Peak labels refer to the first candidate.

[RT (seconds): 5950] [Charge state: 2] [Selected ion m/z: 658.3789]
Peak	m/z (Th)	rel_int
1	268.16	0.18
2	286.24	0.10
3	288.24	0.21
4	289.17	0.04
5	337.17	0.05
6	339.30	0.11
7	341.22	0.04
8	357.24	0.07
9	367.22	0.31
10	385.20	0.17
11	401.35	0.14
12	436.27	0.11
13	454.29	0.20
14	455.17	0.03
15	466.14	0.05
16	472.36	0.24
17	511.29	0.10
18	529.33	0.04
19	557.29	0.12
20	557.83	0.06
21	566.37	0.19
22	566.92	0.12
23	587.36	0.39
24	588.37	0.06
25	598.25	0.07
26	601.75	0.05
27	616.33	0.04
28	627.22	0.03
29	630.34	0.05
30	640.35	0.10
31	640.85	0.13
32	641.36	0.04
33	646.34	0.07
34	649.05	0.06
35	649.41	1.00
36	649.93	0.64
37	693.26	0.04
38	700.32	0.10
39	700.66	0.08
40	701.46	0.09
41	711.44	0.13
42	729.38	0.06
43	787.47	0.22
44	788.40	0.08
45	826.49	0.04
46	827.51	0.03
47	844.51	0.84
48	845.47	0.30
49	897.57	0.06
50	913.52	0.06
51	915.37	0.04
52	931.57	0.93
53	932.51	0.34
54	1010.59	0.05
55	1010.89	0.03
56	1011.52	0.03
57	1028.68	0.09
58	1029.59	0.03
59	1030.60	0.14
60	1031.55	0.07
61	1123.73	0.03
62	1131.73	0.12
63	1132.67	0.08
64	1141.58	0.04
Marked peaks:
* 268.16 = b3-H2O
* 286.24 = b3
* 288.24 = y2
* 357.24 = a4
* 367.22 = b4-H2O
* 385.20 = b4
* 401.35 = y3
* 454.29 = b5-H2O
* 455.17 = b5-H2O M+1
* 472.36 = y4 or b5
* 511.29 = b6-H2O
* 529.33 = b6
* 566.37 = y11²⁺
* 587.36 = y5
* 598.25 = b7-H2O
* 616.33 = b7
* 649.41 = p-H2O²⁺
* 700.32 = y6
* 711.44 = b8-H2O
* 729.38 = b8
* 787.47 = y7
* 788.40 = y7 M+1
* 844.51 = y8
* 845.47 = y8 M+1
* 897.57 = b10-H2O
* 913.52 = y9-H2O
* 915.37 = b10
* 931.57 = y9
* 932.51 = y9 M+1
* 1010.59 = b11-H2O
* 1028.68 = b11
* 1029.59 = b11 M+1
* 1030.60 = y10
* 1031.55 = y10 M+1
* 1123.73 = b12-H2O
* 1131.73 = y11
* 1132.67 = y11 M+1
* 1141.58 = b12
ID: IATVSGSLDALLR
Estimated confidence: 99%
Formula: C57H102N16O19 | Monoisotopic mass: 1314.7507 Da | Precursor error: -5.7 ppm | Protein: K Homology domain-containing protein (AB1Y20_010842, A0AB34IPN5) | Protein positions: 84-96 | Protein's organism: Prymnesium parvum

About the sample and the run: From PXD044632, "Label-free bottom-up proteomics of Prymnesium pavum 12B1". Sample species: Prymnesium parvum. Sample conditions: strain: 12B1; material: lyophilized cell pellet; extract: tryptic peptides (urea/SDS lysate). Protein digestion was performed with trypsin. The peptide ions were fragmented by CID; the mass spectrometer was Orbitrap Fusion. MS2 resolution: low (0.5 m/z tolerance).